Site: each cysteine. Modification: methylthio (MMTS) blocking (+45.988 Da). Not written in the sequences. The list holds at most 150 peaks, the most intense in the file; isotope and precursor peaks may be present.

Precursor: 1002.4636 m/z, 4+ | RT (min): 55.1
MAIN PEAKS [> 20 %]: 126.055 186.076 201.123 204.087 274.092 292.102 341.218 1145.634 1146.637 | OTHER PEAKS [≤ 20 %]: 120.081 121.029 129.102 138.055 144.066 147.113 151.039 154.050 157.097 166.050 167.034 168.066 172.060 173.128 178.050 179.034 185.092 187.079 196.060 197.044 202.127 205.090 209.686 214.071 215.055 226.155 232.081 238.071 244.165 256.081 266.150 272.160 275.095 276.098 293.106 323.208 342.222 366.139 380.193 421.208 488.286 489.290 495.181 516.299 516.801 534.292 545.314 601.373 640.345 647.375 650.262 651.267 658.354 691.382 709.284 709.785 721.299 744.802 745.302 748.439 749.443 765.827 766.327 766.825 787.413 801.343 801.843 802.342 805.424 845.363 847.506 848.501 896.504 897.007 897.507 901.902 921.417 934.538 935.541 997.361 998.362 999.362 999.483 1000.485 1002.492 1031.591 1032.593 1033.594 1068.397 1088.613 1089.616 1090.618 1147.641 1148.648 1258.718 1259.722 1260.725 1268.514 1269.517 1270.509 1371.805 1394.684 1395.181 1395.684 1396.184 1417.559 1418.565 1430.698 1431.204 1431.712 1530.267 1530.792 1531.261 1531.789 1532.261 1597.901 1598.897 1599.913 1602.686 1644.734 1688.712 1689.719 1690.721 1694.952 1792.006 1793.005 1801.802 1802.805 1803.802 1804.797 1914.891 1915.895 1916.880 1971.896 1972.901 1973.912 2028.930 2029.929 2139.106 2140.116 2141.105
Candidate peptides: no peptide assigned

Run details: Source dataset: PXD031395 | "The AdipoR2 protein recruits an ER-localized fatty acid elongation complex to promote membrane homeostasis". Species listed for the study: Caenorhabditis elegans and Homo sapiens. Sample details: strain: HEK293; material: cells; extract: anti-HA immunoprecipitate; method: Q Exactive HF, HCD. Digestion of the proteins employed trypsin. Fragmentation = HCD.